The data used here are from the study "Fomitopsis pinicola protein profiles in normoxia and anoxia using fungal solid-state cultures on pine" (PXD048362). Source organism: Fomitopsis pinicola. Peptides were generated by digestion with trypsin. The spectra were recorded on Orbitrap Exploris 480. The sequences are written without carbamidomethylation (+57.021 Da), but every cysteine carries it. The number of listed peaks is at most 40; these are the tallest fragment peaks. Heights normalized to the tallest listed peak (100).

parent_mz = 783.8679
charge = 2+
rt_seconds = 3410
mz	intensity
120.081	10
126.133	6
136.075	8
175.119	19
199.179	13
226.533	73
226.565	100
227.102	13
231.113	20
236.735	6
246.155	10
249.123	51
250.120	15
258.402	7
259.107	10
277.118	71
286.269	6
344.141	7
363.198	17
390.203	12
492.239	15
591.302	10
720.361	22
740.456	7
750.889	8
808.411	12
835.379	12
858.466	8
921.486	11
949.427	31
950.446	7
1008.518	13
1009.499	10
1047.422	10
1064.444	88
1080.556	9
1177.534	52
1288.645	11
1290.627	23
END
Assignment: EFIIDNDEVESTR
P(correct): 99%
Mods: none | Molecular formula: C66H103N17O27 | Theoretical neutral mass: 1565.7209 Da | Bonds covered: 10 of 12 | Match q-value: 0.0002 | Precursor neutral mass: 1565.721 Da | Stretches of unproven order: E1-F2, S11-T12
Matched peaks: 175.119: y1; 363.198: y3; 492.239: y4; 591.302: y5; 720.361: y6; 835.379: y7; 949.427: y8; 1064.444: y9; 1177.534: y10; 1290.627: y11; 277.118: b2; 390.203: b3; 1047.422: y9-NH3; 259.107: b2-H2O; 249.123: a2; 120.081: immonium F